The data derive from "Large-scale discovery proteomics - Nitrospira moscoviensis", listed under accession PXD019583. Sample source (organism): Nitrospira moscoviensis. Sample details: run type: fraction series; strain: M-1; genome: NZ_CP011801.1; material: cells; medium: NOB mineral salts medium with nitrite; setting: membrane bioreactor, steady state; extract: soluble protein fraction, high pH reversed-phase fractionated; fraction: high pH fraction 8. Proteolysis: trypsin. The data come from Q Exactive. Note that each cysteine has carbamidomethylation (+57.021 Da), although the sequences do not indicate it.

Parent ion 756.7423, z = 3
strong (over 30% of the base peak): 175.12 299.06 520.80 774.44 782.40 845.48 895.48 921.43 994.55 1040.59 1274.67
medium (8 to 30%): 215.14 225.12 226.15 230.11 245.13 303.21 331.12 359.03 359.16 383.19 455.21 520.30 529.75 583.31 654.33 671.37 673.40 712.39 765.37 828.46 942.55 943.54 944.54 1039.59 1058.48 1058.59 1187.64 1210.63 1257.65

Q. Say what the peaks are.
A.
- 845.48: y7
- 1040.59: y9-H2O
- 520.80: y9-H2O 2+
- 782.40: b7
- 895.48: b8
- 774.44: y6
- 1274.67: y11
- 175.12: y1
- 994.55: b9
- 944.54: y8
- 1058.59: y9
- 303.21: y2
- 226.15: b2
- 673.40: y5
- 331.12: internal SEN
- 583.31: b5
- 1187.64: y10
- 230.11: internal TQ
- 383.19: b7-NH3 2+
- 828.46: y7-NH3
- 1210.63: b11
- 1257.65: y11-NH3
- 765.37: b7-NH3
- 455.21: internal PELD

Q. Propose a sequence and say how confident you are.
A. KPELDAQLVSENVATQLEKR [0.99]

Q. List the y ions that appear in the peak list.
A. y1, y2, y5, y6, y7, y8, y9, y10 and y11.